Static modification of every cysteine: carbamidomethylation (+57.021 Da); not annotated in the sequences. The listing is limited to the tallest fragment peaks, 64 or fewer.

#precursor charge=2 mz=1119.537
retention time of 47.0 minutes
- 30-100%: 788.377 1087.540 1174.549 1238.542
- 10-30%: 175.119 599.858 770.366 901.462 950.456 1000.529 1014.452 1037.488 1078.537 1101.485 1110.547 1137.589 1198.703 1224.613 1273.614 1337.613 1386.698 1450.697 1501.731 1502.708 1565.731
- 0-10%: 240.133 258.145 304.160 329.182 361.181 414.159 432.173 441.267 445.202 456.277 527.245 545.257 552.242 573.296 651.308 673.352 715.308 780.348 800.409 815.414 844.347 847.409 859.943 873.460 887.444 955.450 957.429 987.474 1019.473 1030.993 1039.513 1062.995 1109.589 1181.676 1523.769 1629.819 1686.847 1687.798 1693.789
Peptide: ISGASEKDIVHSGLEYTM(ox)ER
Est. probability: 99%
Modified residues: oxidation on M18 | Monoisotopic mass: 2237.0634 Da | Intensity explained: 82% | Backbone bonds with an ion: 17 of 19 | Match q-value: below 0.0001 | Protein: glutamate dehydrogenase [NAD(P)(+)] (DPMN_024306, A0A9D4LPJ0) | Protein positions: 482-501 | Organism: Dreissena polymorpha | Precursor neutral mass: 2237.059 Da | Order not shown by the fragments: S5-E6, T17-M18
Annotated peaks:
175.12: y1
240.13: b3-H2O
258.15: b3
304.16: y2
329.18: b4
527.25: b6-H2O
545.26: b6
552.24: y4
651.31: y5-CH4SO
673.35: b7
715.31: y5
770.37: b8-H2O
780.35: y6-CH4SO
788.38: b8
815.41: y14-CH4SO++
844.35: y6
847.41: y14++
873.46: a9
901.46: b9
950.46: y8-CH4SO
955.45: y16++
957.43: y7
987.47: y18-CH4SO++
1000.53: b10
1014.45: y8
1019.47: y18++
1030.99: y19-CH4SO++
1037.49: y9-CH4SO
1063.00: y19++
1087.54: prec-CH4SO++
1101.49: y9
1109.59: a11
1137.59: b11
1174.55: y10-CH4SO
1224.61: b12
1238.54: y10
1273.61: y11-CH4SO
1337.61: y11
1386.70: y12-CH4SO
1450.70: y12
1501.73: y13-CH4SO
1523.77: b15
1565.73: y13
1629.82: y14-CH4SO
1686.85: b16

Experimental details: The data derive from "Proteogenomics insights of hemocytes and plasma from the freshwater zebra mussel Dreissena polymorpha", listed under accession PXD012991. The specimen is from Dreissena polymorpha. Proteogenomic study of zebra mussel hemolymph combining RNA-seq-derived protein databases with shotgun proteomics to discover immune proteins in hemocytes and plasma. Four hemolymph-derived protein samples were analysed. Peptides were produced with trypsin as the protease. MS instrument: Q Exactive.